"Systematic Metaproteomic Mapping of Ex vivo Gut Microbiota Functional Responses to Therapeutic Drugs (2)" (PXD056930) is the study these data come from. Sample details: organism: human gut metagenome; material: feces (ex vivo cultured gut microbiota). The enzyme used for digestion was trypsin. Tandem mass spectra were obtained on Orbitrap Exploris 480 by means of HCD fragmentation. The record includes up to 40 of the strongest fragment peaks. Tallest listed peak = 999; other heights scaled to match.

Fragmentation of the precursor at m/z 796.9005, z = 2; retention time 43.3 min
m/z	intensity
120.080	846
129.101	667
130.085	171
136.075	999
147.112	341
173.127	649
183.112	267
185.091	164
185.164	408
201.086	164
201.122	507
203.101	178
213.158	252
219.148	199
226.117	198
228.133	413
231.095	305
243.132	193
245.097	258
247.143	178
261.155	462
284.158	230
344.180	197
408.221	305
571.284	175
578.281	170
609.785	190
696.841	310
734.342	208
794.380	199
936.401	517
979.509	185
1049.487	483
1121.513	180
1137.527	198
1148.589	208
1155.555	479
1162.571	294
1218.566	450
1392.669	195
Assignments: y1 147.112, y2 261.155, y3 408.221, y4 571.284, y5 734.342, y7 936.401, y8 1049.487, y9 1162.571, y11 1392.669, y11^2+ 696.841, b2 201.122, y1-H2O 129.101, y1-NH3 130.085, b2-H2O 183.112, b3-H2O 284.158, a2 173.127, int TT-H2O 185.091, int TT 203.101, int TE 231.095, int EL 243.132, int TEL 344.180, imm(F) 120.080, imm(Y) 136.075
Best candidate: VTTELLSDYYFNK
P(correct): 0.99
Next best: none close
Elemental formula: C74H109N15O24
Calculated monoisotopic mass: 1591.7770 Da
Precursor error: +5.9 ppm
Cleavages seen: 9 of 12
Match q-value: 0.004
Measured neutral mass: 1591.786 Da
Order not fixed by the main ion series: V1-T2, T3-E4, S7-D8